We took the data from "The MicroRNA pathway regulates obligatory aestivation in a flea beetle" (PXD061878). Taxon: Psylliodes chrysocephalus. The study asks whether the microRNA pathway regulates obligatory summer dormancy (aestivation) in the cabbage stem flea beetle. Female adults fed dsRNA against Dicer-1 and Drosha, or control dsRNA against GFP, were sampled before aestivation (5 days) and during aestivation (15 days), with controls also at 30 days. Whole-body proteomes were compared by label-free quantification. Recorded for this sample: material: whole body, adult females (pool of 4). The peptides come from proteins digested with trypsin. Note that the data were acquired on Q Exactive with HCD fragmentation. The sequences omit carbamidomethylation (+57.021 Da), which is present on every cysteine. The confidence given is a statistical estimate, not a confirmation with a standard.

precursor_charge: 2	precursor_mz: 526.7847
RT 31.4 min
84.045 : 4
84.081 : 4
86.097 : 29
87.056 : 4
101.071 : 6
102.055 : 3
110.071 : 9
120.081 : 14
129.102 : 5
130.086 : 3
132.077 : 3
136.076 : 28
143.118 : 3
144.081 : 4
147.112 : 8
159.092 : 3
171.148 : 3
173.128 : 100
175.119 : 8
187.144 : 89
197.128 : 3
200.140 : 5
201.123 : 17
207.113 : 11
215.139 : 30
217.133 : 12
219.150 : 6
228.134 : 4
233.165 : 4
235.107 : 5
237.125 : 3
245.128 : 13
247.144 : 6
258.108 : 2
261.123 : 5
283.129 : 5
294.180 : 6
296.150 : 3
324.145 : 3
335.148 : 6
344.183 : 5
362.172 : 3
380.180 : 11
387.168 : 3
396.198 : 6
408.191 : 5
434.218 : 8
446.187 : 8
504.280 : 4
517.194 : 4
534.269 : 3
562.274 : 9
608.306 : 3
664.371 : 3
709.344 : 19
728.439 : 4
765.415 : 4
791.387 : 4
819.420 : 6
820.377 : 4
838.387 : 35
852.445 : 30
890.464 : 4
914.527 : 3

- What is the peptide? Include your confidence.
  SISTQEIFK (0.99)

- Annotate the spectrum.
  147.112	y1
294.180	y2
664.371	y5
765.415	y6
852.445	y7
201.123	b2
129.102	y1-H2O
130.086	y1-NH3
173.128	a2
446.187	int. STQE
84.045	imm E-H2O
84.081	imm K-NH3
86.097	imm L/I
101.071	imm Q
102.055	imm E
120.081	imm F